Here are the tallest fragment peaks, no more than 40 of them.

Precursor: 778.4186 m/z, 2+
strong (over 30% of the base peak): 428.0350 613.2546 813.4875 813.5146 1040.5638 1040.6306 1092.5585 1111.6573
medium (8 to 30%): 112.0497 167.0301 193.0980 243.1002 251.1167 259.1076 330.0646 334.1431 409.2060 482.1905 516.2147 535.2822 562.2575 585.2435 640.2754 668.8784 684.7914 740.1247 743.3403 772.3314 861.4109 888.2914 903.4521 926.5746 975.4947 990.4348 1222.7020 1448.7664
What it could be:
#1 MANQANIPVITLDR (high, 90%)
PTMs: none; Theoretical neutral mass: 1554.8188 Da; Precursor mass error: +2.5 ppm
Explained peaks: 516.2147 [b5], 613.2546 [b6-NH3], 668.8784 [y12-NH3^2+], 743.3403 [b7], 813.4875 [y7], 926.5746 [y8], 1040.6306 [y9], 1111.6573 [y10], 1222.7020 [y11-NH3]

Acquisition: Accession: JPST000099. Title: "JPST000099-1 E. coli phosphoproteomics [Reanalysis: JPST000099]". Taxonomy: Escherichia coli. Experimental condition: extract: phosphopeptide enrichment. For digestion, trypsin was used. The mass spectrometer was TripleTOF 5600.